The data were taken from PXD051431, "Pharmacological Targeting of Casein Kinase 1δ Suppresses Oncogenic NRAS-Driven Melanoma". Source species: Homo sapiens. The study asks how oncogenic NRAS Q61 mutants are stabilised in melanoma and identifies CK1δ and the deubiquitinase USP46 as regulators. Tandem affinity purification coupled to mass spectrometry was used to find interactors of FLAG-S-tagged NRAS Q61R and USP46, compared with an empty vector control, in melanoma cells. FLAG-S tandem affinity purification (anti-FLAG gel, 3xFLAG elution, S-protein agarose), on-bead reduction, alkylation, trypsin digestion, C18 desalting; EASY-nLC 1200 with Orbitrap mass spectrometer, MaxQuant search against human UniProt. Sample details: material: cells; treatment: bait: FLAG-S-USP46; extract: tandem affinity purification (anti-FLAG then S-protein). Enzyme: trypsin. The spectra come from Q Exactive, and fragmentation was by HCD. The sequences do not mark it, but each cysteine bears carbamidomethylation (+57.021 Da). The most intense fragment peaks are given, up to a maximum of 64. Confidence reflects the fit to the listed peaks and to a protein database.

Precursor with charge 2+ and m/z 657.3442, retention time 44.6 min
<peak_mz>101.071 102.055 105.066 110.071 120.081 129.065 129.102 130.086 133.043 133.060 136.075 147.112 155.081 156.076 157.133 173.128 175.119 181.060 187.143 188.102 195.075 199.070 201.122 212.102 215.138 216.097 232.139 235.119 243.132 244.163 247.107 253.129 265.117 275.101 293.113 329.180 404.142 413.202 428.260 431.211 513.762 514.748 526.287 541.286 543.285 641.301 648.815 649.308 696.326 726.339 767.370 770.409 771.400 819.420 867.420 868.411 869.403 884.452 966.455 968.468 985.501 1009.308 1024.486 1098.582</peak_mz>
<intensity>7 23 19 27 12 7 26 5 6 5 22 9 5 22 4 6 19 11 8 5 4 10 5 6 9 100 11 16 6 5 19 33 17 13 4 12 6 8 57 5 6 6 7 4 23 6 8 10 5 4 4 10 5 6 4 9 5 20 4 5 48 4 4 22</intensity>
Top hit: SQITNNIDPVGR
Conf.: confident, 99%
Modifications: none
Calculated mass: 1312.6735 Da
Mass error: +0.2 ppm
Intensity explained: 49%
Bond coverage: 8 of 11
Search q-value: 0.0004
Protein: Guanine nucleotide-binding protein G(I)/G(S)/G(T) subunit beta-1 (GNB1, P62873)
Peptide ends: one end was not made by the enzyme
Peak annotations: 101.071 = imm. Q, 175.119 = y1, 187.143 = int(IT-CO), 188.102 = a2, 199.070 = b2-NH3, 215.138 = int(IT), 216.097 = b2, 232.139 = y2, 329.180 = b3, 413.202 = b4-NH3, 428.260 = y4, 541.286 = y10-NH3++, 543.285 = y5, 770.409 = y7, 771.400 = b7, 867.420 = y8-NH3, 868.411 = b8-H2O, 869.403 = b8-NH3, 884.452 = y8, 966.455 = b9-NH3, 968.468 = y9-NH3, 985.501 = y9, 1098.582 = y10